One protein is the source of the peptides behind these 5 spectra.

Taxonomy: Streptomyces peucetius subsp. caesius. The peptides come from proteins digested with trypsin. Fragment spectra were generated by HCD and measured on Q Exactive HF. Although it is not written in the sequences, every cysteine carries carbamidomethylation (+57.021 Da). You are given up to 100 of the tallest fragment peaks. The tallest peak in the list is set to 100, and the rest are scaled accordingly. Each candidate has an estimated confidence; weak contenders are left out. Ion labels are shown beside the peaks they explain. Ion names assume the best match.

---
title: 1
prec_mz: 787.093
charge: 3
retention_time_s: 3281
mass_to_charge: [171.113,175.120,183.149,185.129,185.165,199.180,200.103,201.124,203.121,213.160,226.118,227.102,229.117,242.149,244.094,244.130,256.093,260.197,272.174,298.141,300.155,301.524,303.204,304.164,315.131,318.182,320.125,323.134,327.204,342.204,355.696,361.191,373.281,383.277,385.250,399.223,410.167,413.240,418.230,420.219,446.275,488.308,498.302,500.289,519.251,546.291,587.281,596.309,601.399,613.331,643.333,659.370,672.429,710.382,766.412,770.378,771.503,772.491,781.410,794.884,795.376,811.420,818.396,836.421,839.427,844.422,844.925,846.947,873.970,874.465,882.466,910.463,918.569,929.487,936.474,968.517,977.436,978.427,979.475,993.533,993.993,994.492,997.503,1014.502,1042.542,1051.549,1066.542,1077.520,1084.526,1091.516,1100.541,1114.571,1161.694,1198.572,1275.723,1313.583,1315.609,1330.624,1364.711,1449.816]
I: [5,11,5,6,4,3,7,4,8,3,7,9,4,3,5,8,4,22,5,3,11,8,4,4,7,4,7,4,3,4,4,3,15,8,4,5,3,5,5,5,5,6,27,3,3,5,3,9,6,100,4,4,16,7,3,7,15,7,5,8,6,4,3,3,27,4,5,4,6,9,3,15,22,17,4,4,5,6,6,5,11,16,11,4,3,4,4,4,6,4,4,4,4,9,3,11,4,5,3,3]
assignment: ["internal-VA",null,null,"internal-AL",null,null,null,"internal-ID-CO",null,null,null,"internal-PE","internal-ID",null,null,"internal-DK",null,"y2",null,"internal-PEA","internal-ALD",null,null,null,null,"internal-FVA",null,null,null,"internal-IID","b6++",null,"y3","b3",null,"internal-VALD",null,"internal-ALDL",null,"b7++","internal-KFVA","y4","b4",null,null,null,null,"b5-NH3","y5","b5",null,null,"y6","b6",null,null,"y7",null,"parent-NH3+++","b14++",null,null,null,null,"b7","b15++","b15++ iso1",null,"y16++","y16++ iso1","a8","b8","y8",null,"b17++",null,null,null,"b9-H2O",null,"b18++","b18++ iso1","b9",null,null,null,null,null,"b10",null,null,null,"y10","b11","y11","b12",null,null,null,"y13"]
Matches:
- RIIDDPEASSNDKFVALDLLK [confident, 99%]

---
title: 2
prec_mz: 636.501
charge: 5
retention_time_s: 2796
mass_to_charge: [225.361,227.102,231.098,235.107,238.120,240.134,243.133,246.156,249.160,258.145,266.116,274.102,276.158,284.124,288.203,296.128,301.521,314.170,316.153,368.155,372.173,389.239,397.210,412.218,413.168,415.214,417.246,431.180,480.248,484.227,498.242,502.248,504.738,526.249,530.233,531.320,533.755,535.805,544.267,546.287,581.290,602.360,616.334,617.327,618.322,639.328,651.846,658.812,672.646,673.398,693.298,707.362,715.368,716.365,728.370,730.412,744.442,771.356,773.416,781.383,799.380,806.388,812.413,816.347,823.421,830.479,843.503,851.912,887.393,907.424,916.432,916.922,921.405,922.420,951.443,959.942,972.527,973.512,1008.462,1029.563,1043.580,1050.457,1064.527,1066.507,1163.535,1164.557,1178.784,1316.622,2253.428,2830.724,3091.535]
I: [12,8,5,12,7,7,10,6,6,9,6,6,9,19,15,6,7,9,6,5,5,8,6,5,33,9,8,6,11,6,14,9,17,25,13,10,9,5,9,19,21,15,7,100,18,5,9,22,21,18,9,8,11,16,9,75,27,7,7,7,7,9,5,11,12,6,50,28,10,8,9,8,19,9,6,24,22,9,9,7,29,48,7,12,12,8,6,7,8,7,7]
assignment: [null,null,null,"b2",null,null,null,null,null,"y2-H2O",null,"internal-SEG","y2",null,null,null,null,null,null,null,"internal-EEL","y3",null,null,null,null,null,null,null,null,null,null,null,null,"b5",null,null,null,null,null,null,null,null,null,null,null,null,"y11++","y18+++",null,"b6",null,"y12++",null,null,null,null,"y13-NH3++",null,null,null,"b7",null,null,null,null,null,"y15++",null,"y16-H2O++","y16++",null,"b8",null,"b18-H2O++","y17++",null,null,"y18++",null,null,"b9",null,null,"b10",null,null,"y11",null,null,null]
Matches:
- YASAHYLDELPSEGSELGHGFRDEELEK [confident, 99%]
Likely also present: ETAELIAEELR (2+), giving b2 231.098, y2 288.203, y3 417.246, b4 431.180, y4 546.287, y5 617.327, y6 730.412

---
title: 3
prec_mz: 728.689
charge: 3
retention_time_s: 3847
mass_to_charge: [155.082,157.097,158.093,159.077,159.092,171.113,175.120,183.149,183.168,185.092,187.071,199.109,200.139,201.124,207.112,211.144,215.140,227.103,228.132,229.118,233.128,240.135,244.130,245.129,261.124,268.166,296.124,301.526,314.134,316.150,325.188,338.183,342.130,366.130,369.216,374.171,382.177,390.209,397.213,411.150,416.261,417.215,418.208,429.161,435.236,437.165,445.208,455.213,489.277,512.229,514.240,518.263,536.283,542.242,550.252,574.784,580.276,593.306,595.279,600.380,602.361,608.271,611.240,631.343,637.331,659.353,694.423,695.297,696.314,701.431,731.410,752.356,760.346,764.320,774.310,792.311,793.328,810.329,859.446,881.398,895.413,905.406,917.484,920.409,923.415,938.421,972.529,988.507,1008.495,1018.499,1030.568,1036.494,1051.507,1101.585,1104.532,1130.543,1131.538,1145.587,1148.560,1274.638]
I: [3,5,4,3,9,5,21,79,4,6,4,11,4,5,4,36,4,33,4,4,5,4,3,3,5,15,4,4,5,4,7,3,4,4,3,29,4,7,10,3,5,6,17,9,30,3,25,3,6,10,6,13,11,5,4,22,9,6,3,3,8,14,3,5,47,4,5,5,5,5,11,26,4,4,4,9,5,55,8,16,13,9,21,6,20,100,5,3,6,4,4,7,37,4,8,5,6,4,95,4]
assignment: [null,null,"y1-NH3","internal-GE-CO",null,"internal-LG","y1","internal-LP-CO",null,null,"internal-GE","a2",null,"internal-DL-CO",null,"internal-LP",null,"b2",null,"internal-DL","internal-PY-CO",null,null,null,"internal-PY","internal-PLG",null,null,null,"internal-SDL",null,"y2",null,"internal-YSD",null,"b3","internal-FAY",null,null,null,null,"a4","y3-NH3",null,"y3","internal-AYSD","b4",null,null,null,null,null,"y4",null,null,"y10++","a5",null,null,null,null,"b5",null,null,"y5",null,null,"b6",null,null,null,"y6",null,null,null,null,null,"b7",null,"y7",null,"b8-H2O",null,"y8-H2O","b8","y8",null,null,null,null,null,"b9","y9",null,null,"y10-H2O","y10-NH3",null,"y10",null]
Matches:
- PEFAYSDLLPLGEDTTPYR [confident, 99%]

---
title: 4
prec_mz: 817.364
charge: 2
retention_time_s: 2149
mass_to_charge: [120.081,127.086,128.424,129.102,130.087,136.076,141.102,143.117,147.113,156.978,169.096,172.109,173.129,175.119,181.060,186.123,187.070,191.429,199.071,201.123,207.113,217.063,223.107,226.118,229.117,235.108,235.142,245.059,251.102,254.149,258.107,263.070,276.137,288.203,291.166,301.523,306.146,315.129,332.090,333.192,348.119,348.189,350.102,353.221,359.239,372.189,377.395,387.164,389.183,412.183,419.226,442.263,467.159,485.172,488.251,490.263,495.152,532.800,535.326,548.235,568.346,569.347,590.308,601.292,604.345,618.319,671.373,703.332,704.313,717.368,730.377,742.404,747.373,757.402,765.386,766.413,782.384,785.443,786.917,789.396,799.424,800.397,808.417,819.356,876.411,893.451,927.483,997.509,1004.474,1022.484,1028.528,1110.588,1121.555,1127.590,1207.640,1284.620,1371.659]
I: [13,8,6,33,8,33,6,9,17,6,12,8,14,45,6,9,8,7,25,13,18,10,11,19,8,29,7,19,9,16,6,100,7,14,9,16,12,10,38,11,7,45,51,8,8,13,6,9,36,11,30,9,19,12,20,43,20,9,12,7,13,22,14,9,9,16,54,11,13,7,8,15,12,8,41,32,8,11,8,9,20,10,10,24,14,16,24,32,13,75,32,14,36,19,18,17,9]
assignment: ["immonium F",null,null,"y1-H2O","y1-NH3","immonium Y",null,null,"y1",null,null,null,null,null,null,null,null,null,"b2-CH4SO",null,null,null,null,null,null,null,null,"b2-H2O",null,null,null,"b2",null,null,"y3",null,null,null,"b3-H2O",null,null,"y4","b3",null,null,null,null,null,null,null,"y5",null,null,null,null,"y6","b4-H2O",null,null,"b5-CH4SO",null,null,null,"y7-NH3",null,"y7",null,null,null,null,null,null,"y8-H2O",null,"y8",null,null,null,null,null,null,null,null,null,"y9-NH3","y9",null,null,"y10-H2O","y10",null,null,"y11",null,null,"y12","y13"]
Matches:
- M(ox)DSYVEQFQAAGGSK [confident, 99%]

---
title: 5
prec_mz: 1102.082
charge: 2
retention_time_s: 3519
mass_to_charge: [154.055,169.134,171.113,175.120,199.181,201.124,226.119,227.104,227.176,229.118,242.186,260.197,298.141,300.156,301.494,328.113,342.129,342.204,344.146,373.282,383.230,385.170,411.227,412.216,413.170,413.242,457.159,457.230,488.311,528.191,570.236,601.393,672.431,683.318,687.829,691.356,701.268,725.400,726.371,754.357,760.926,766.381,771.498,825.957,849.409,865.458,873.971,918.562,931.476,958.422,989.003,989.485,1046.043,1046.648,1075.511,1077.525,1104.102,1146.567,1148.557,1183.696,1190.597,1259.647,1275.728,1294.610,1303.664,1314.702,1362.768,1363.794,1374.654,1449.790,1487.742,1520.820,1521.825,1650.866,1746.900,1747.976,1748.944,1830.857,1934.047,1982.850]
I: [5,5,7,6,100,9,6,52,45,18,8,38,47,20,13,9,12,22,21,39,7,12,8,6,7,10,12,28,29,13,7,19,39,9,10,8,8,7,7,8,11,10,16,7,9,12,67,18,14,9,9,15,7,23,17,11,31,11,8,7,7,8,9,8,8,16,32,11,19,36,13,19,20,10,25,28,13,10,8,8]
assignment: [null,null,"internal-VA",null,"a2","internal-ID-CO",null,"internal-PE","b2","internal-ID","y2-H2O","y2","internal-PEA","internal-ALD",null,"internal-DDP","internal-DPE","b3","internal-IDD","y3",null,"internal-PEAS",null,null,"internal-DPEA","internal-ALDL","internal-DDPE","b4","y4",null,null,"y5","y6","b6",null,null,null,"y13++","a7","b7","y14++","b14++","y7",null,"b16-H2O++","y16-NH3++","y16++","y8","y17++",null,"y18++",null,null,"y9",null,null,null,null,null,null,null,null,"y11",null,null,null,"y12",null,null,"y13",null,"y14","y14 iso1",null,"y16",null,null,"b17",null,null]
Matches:
- IIDDPEASSNDKFVALDLLK [confident, 99%]

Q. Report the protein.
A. Fumarate hydratase class I (OGH68_23660, A0ABY6IAZ1).

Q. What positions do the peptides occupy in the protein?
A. PEFAYSDLLPLGEDTTPYR (2-20), RIIDDPEASSNDKFVALDLLK (70-90), IIDDPEASSNDKFVALDLLK (71-90), YASAHYLDELPSEGSELGHGFRDEELEK (245-272), MDSYVEQFQAAGGSK (444-458).

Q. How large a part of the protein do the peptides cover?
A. That is 83 of 555 residues, so 15%.